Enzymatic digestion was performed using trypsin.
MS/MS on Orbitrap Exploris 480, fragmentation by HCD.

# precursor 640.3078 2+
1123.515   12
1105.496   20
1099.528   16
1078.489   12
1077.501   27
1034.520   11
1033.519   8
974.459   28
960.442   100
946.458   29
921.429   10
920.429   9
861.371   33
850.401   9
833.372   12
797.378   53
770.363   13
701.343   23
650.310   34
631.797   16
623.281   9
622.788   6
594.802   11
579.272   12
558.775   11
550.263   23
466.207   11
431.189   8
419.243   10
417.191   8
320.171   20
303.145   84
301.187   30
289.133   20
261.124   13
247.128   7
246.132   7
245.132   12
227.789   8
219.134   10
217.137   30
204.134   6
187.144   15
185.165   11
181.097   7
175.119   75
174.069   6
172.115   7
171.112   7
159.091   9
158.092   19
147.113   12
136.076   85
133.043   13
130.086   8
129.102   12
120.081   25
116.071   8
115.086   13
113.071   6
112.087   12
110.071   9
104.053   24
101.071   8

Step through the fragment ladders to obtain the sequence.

Precursor m/z = 640.3078, charge = 2+, neutral mass = 1278.601 Da.

The y ladder begins at 19.018 (water plus a proton) and is read from the C-terminus:
y1 175.119: +156.101 = R
y3 419.243: +244.124 = maybe F + P, or L/I + M; order not shown
y4 579.272: +160.029 = C(+57.02)
y5 650.310: +71.038 = A
y6 797.378: +147.068 = F
y7 960.442: +163.064 = Y
Spacing between the final y ion and MH+: 319.17 = maybe R + Y; order not shown

b ladder, read from the N-terminal end, beginning with a proton (1.007):
b2 320.171: +319.164 = maybe R + Y; order not shown
b? 701.343: +381.172 = a gap (residues unknown)
b? 861.371: +160.028 = C(+57.02)
b? 974.459: +113.088 = L/I
b? 1105.496: +131.037 = M
From the last b ion to the whole peptide (MH+ - H2O): 156.10 = R

Together the steps give [319.164]YFAC(+57.02)LMR, with each open stretch written as its mass. Each L may be isoleucine.

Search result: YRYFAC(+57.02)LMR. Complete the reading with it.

YR accounts for the 319.164 gap (calc. 319.164).
Total: 1278.600 Da calculated, 1278.601 Da from the precursor.

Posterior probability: 99%
Fragment matches: 175.119 -> y1 +R; 419.243 -> y3 +LM; 579.272 -> y4 +C(+57.02); 650.310 -> y5 +A; 797.378 -> y6 +F; 960.442 -> y7 +Y; 558.775 -> y8++ +R; 320.171 -> b2 +YR; 701.343 -> b5 +YFA; 861.371 -> b6 +C(+57.02); 431.189 -> b6++; 974.459 -> b7 +L; 1105.496 -> b8 +M; 158.092 -> y1-NH3; 289.133 -> y2-NH3; 550.263 -> y8-NH3++; 303.145 -> b2-NH3; 466.207 -> b3-NH3; 833.372 -> a6; 946.458 -> a7; 1077.501 -> a8; 631.797 -> parent-NH3++; 217.137 -> internal LM-CO; 245.132 -> internal LM; 104.053 -> imm. M; 112.087 -> imm. R-NH3; 120.081 -> imm. F; 133.043 -> imm. C(cam); 136.076 -> imm. Y